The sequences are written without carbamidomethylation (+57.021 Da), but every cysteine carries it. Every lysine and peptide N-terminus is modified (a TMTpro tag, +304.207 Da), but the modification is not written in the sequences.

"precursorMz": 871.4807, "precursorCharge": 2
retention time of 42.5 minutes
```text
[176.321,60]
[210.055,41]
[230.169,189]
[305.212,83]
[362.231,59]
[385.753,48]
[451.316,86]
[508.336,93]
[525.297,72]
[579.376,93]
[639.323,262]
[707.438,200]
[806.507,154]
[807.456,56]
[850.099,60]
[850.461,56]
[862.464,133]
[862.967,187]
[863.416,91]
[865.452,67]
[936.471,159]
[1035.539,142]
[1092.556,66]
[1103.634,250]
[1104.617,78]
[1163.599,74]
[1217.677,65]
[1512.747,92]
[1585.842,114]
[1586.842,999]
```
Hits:
- GYNPAEVGAAGK - 99%
Modified residues: only the fixed ones
Molecular formula: C65[13C]14H126N16[15N]4O23
Precursor error: -10.7 ppm
Intensity explained: 43%
Backbone bonds with an ion: 9 of 11
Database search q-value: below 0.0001
From protein: Translation initiation factor eIF2B subunit epsilon (EIF2B5, Q13144)
Residues: 482-493
Organism: Homo sapiens
Stretches of unproven order: P4-E6
Identified fragments:
451.316	y(1)
508.336	y(2)
579.376	y(3)
707.438	y(5)
806.507	y(6)
1103.634	y(9)
1217.677	y(10)
362.231	b(1)
525.297	b(2)
936.471	b(6)
1035.539	b(7)
1092.556	b(8)
1163.599	b(9)
862.967	precursor-NH3²⁺
305.212	intact tag

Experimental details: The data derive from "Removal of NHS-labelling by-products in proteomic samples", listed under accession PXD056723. Species listed for the study: Homo sapiens and Bos taurus. Experimental condition: strain: Expi293; material: cell line tryptic peptides; treatment: Tris quench. Proteins were digested with trypsin. Fragmentation was carried out by HCD, with Orbitrap Ascend as the instrument.